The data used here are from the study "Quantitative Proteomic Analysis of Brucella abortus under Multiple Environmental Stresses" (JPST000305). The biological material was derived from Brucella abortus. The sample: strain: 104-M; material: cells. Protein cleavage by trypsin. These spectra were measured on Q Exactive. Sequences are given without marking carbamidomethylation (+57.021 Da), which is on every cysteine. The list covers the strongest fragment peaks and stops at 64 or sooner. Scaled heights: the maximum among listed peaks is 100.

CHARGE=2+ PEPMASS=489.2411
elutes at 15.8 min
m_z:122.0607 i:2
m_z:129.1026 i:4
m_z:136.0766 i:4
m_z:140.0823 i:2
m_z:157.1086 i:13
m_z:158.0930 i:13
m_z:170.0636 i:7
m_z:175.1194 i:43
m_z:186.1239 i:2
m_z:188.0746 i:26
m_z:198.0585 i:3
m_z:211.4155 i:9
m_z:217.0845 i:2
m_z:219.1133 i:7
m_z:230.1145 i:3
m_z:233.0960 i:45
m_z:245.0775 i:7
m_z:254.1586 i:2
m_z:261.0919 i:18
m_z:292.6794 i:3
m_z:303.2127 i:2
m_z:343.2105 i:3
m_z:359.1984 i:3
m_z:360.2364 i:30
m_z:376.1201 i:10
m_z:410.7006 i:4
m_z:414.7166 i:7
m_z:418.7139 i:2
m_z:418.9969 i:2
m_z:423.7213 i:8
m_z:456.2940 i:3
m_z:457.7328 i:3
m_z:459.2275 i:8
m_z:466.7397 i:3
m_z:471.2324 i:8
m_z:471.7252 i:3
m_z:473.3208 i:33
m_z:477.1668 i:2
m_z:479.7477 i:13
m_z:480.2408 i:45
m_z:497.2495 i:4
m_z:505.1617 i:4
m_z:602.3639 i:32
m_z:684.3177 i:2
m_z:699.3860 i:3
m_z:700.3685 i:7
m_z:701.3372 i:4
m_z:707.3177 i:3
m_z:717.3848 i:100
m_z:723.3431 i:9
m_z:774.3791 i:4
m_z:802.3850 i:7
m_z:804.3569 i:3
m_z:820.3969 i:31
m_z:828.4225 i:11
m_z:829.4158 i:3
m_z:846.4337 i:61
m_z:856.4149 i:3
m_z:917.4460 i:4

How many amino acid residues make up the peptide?
Residues: 8.

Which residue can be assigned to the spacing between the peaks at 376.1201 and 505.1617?
The gap comes to 129.0416. The residue that fits is glutamate (E), residue mass 129.0426.

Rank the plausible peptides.
MEDEIGKR 99%

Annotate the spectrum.
157.1086 → y1-H2O
158.0930 → y1-NH3
175.1194 → y1
186.1239 → GK internal
217.0845 → ED-CO internal
233.0960 → a2
245.0775 → ED internal
261.0919 → b2
292.6794 → y5-H2O²⁺
303.2127 → y2
343.2105 → y3-NH3
359.1984 → y6²⁺
360.2364 → y3
376.1201 → b3
414.7166 → y7-H2O²⁺
423.7213 → y7²⁺
456.2940 → y4-NH3
473.3208 → y4
477.1668 → a4
480.2408 → prec-H2O²⁺
505.1617 → b4
602.3639 → y5
699.3860 → y6-H2O
700.3685 → y6-NH3
717.3848 → y6
828.4225 → y7-H2O
846.4337 → y7

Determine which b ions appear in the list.
b2, b3 and b4.

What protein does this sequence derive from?
Chaperone protein ClpB (clpB, Q57B27), residues 562 to 569.

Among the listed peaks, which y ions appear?
y1, y2, y3, y4, y5, y6 and y7.